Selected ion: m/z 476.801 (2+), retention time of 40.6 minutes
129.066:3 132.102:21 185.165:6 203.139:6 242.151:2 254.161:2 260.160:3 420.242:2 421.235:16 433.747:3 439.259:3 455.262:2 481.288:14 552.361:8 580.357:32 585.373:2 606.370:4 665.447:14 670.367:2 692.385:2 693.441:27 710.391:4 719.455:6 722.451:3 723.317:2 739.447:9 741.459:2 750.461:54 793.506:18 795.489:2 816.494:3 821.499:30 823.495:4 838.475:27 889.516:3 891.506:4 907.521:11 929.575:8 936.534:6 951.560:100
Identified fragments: 132.102 is y1 | 203.139 is y2 | 260.160 is y3 | 254.161 is b2 | 481.288 is b4 | 580.357 is b5 | 693.441 is b6 | 750.461 is b7 | 821.499 is b8 | 242.151 is y3-H2O | 552.361 is a5 | 665.447 is a6 | 793.506 is a8 | 129.066 is int GA
Likeliest peptide: RPVQVIGAL, probability 99%
Modified residues: none
Monoisotopic mass: 951.5866 Da
Share of listed intensity explained: 50%
Bond coverage: 6 of 8
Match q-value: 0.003
Species: Homo sapiens
Measured neutral mass: 951.587 Da

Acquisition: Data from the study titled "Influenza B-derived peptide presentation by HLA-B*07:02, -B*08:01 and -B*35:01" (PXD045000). Derived from Homo sapiens. The sample: strain: C1R.B*07:02; material: B-lymphoblastoid cells; genotype: transfected with HLA-B*07:02; treatment: uninfected; extract: HLA class I peptides immunopurified with W6/32 antibody; fraction: pool 9. There was no protease digestion in this experiment. Run on Q Exactive.